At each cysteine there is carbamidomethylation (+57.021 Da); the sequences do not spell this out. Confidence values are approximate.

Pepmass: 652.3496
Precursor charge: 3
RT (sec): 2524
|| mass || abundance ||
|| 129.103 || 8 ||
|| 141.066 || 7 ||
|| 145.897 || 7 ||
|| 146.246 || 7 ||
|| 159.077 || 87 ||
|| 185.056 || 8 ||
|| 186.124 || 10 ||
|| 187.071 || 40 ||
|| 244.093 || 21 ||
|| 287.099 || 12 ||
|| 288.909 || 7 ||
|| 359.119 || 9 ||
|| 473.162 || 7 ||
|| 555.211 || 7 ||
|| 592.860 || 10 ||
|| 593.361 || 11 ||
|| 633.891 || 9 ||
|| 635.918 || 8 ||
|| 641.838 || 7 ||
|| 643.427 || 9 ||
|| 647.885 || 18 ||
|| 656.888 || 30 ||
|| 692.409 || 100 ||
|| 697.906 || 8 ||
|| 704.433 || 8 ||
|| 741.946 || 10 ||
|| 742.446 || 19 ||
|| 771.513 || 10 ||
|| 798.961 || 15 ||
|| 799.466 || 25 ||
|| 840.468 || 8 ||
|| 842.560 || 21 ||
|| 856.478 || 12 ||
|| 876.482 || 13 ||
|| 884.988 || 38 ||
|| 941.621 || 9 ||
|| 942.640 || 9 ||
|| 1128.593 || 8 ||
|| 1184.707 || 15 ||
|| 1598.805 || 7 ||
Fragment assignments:
159.077: a2+
187.071: b2+
244.093: b3+
287.099: GDN internal
359.119: b4+
473.162: b5+
555.211: b6-NH3+
592.860: y11++
593.361: y11++ iso1
643.427: y6+
647.885: y12-H2O++
656.888: y12++
692.409: y13++
741.946: y14++
771.513: y7+
798.961: y15++
799.466: y15++ iso1
842.560: y8+
856.478: y16++
876.482: y17-NH3++
884.988: y17++
941.621: y9+
1184.707: y11+
Shortlist: {"DAGDNVAQNEVAKKRVAVA": "99%"}
Modified residues: none
Theoretical neutral mass: 1954.0232 Da
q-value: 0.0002
Organism: Trichoplusia ni
Neutral mass: 1954.027 Da

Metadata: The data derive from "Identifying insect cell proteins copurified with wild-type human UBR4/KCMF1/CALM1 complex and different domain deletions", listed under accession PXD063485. Organism of origin: Trichoplusia ni. Sample details: strain: High Five cells; material: purified recombinant human UBR4/KCMF1/CALM1 complex with copurified insect proteins; extract: HisTrap affinity and size-exclusion purification. Digestion of the proteins employed Asp-N. Recorded with HCD fragmentation (instrument: Orbitrap Exploris 480).